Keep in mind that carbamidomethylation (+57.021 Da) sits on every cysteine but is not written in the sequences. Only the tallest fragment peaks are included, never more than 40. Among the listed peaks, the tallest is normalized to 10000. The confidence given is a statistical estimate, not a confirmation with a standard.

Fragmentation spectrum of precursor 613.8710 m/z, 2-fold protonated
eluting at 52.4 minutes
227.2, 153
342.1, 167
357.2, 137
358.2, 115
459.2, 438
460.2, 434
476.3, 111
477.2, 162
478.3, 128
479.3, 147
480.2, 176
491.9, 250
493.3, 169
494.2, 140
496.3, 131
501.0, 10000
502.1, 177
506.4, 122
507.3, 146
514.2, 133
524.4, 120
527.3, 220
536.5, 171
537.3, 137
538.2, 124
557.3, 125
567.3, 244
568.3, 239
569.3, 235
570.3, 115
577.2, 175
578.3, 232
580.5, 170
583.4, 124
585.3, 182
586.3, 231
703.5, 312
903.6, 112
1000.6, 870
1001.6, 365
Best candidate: ILPSISNEILK, 0.99
PTMs: none; Formula: C56H99N13O17; Error: -0.6 ppm; Share of listed intensity explained: 66%; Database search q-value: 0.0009; Protein match: Prohibitin (TCDM_03905, V5DJ73); Measured neutral mass: 1225.727 Da
Peak labels: 491.9 (y9-H2O 2+), 501.0 (y9 2+), 703.5 (y6), 1000.6 (y9), 1001.6 (y9 M+1)

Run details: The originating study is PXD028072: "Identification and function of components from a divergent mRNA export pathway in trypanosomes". Source species: Trypanosoma cruzi Dm28c. Sample details: strain: Dm28c; genotype: wild type. Enzyme: trypsin. Instrument for these spectra: LTQ Orbitrap XL ETD. Fragment masses are of low resolution, good to about 0.5 m/z.